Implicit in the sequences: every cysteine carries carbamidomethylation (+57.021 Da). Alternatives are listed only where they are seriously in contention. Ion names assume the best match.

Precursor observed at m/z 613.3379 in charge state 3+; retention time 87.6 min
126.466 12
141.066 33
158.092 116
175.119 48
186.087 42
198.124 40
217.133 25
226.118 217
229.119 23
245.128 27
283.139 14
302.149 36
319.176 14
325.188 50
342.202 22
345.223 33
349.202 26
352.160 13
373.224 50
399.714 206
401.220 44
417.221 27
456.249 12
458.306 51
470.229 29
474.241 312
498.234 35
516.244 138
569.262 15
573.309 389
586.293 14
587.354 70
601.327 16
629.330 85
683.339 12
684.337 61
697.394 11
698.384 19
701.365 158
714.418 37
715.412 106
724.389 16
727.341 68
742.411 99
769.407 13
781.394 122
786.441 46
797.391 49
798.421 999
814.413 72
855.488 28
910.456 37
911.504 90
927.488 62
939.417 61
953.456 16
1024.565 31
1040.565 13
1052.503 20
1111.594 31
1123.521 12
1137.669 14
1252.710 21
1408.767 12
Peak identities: 158.092 (a2+), 175.119 (y1+), 186.087 (b2+), 198.124 (PQ-CO internal), 217.133 (PF-CO internal), 226.118 (PQ internal), 229.119 (DL internal), 245.128 (PF internal), 283.139 (b3+), 302.149 (PFG internal), 325.188 (PQV internal), 342.202 (DLL internal), 399.714 (y8++), 401.220 (PFGV internal), 417.221 (y4+), 456.249 (y9++), 474.241 (y5+), 516.244 (PFGVD internal), 569.262 (b6-NH3+), 573.309 (y6+), 586.293 (b6+), 629.330 (PFGVDL internal), 684.337 (y7-NH3+), 701.365 (y7+), 781.394 (y8-NH3+), 797.391 (b8-NH3+), 798.421 (y8+), 814.413 (b8+), 910.456 (b9-NH3+), 911.504 (y9+), 927.488 (b9+), 1040.565 (b10+), 1137.669 (y11+), 1252.710 (y12+), 1408.767 (y14+)
Candidates:
1. NAPFGVDLLLPQVGGNAR, 0.99
Mass error: +3.9 ppm
Bond coverage: 13 of 17
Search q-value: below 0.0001
Probable co-eluting peptide: FDVDHLPDLAQELGIR/3 at m/z 613.32, with 345.223 (y3+), 458.306 (y4+), 587.354 (y5+), 715.412 (y6+), 727.341 (b6+), 786.441 (y7+), 939.417 (b8+), 1052.503 (b9+)

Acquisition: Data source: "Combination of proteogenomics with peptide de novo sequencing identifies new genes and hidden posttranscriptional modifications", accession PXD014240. The sample derives from Sordaria macrospora. Recorded for this sample: strain: R19027 (wild type); genotype: wild type; genome: PRJNA391581; material: mycelium; time: 7 days; medium: BMM liquid medium; method: trypsin digestion, pH 8. The protease here was trypsin.